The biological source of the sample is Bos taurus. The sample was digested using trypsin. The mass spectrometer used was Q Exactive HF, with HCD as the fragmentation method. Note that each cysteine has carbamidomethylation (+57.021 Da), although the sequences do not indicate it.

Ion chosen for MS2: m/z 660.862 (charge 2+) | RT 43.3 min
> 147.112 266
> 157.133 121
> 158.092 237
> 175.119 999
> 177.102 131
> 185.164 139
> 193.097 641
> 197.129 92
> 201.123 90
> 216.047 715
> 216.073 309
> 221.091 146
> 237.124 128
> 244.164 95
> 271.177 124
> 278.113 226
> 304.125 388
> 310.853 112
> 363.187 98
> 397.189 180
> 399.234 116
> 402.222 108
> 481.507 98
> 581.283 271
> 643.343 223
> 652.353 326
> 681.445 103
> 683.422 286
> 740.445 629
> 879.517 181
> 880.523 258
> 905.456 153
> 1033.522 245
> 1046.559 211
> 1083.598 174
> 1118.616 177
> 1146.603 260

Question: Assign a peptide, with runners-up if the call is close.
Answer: GYGFRGPGLQLR
Estimated confidence: confident
Other contenders: none

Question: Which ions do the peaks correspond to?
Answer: 158.092 y1-NH3+, 175.119 y1+, 193.097 a2+, 221.091 b2+, 271.177 y2-NH3+, 278.113 b3+, 399.234 y3-NH3+, 581.283 b5+, 652.353 precursor-NH3++, 683.422 y6+, 740.445 y7+, 879.517 y8-NH3+, 905.456 b9+, 1033.522 b10+, 1083.598 y10-NH3+, 1118.616 a11+, 1146.603 b11+

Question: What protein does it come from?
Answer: Chromogranin-A (CHGA, P05059), residues 372 to 383.